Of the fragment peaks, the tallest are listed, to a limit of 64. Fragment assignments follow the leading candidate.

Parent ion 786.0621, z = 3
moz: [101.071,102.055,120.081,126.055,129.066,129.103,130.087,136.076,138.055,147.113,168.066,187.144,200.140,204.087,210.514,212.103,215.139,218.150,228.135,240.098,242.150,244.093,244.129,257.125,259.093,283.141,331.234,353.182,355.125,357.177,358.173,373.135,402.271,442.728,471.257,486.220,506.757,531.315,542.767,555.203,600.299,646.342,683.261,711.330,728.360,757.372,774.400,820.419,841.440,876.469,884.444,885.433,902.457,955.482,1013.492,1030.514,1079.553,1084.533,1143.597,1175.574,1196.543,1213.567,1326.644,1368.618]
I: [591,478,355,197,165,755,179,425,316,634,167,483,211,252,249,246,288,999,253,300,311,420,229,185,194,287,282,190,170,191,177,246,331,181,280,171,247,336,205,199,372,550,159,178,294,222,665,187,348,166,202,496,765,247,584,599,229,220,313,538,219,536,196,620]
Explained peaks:
mz,ion
218.150,y2
902.457,y8
129.103,y1-H2O
774.400,y7
147.113,y1
1030.514,y9
101.071,imm. Q
1013.492,y9-NH3
646.342,y6
1213.567,b10
885.433,y8-NH3
102.055,imm. E
244.093,NE internal
600.299,b5
841.440,b7
531.315,y5
402.271,y4
1143.597,y10
242.150,QL internal
728.360,b6
331.234,y3
471.257,b4
228.135,NI internal
955.482,b8
506.757,y9-H2O++
373.135,NEE internal
244.129,b2
757.372,y7-NH3
1084.533,b9
1196.543,b10-NH3
200.140,y2-H2O
542.767,b9++
884.444,y8-H2O
1326.644,b11
259.093,EE internal
357.177,NIE internal
257.125,QQ internal
442.728,y8-H2O++
130.087,y1-NH3
711.330,b6-NH3
358.173,b3
486.220,LNEE internal
355.125,NEE-H2O internal
Shortlist:
* DKNIEQLNEELQQQDEAIAK (prob. 0.99)
Modified residues: none
Molecular formula: C98H162N28O39
Monoisotopic mass: 2355.1554 Da
Share of listed intensity explained: 72%
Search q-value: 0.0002
Source protein: Myosin heavy chain, striated muscle-like isoform X1 (LOC116299520, A0A6P8IE54)
Residues whose order the peaks leave open: D1-K2

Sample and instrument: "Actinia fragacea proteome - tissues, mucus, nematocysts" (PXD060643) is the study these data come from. Sample organism: Actinia fragacea. Sample details: extract: SDT buffer protein extract, trypsin digest. Proteins were proteolysed with trypsin. The measurements used Q Exactive HF as the mass spectrometer and HCD for fragmentation.